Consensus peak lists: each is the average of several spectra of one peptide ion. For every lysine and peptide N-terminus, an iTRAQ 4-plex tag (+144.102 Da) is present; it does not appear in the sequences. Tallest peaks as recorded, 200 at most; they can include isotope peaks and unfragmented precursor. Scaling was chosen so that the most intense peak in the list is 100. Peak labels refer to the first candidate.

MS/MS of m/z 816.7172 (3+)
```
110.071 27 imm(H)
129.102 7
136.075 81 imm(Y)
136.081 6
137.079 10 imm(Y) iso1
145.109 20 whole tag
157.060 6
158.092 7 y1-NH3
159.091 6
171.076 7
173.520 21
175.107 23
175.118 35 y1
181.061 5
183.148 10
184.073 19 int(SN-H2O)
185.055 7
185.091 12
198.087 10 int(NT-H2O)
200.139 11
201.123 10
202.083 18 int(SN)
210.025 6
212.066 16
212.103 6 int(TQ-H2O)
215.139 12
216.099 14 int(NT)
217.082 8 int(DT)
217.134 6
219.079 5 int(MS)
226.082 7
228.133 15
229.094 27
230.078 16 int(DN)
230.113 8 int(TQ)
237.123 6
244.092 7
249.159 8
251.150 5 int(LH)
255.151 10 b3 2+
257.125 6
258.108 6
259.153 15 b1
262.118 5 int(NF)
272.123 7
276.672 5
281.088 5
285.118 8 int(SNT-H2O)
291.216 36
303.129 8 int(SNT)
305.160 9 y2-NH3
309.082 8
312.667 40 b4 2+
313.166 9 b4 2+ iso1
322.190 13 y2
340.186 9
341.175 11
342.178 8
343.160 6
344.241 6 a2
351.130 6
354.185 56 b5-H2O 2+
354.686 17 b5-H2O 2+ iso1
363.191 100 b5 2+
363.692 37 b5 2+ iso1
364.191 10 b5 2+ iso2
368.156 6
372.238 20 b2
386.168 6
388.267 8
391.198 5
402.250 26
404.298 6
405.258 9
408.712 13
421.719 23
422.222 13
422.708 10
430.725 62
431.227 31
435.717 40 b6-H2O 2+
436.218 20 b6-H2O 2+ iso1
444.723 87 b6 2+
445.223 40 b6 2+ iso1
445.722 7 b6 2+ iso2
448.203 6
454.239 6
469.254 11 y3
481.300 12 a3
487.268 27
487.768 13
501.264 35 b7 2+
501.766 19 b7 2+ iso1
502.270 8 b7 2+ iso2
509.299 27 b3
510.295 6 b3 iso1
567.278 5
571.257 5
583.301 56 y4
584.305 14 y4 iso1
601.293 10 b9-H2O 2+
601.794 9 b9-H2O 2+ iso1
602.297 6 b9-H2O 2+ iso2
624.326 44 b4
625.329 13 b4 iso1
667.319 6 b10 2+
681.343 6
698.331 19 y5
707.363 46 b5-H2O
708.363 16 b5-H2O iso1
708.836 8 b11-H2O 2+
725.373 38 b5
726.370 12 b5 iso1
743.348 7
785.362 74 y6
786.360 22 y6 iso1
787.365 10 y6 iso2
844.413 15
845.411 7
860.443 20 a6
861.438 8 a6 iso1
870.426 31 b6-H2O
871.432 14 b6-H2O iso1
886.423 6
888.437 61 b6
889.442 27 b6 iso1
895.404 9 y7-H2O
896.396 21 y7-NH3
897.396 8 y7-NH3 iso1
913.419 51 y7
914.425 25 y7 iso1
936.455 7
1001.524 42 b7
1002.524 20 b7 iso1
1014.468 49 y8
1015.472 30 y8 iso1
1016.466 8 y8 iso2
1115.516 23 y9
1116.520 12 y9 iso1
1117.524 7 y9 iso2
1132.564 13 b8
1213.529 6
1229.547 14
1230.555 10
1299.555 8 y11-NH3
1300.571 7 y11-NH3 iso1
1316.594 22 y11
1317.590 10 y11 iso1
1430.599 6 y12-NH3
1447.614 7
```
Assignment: NLHDTYIMSNTTQSDNFFR
Match probability: 99%
Modifications: only the fixed ones; Elemental formula: C103[13C]3H158N29[15N]O35S; Theoretical neutral mass: 2447.1298 Da; Bond coverage: 17 of 18

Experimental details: The sample was sourced from Plasmodium falciparum. MS2 fragmentation method: HCD.